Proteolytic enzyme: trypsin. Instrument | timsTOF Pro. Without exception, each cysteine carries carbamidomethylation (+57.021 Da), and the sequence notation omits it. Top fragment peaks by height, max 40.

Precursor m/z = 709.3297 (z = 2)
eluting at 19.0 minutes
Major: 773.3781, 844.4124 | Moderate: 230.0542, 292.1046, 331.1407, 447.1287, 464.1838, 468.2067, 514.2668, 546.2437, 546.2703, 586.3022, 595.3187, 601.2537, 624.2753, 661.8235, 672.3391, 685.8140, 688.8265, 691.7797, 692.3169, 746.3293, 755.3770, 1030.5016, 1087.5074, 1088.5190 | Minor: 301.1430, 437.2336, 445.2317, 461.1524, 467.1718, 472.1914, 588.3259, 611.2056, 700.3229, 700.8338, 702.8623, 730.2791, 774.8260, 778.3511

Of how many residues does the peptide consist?
Length: 14 residues.

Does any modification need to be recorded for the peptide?
None.

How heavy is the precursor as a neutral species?
The neutral mass is 1416.645 Da, from (m/z − 1.00728) × 2.

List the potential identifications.
LGCGWATSAPGNAR (0.99)

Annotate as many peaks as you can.
y8+ at 773.3781 | y9+ at 844.4124 | y5+ at 514.2668 | y11+ 13C at 1088.5190 | y12++ at 624.2753 | y11+ at 1087.5074 | y7+ at 672.3391 | b3+ at 331.1407 | b7+ at 746.3293 | y8-H2O+ at 755.3770 | y10+ at 1030.5016 | precursor-H2O++ at 700.3229 | internal GCGW at 461.1524 | precursor-NH3++ at 700.8338

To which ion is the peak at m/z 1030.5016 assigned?
m/z 1030.5016 is due to y10+, that is, the last 10 residues (WATSAPGNAR), charge 1+.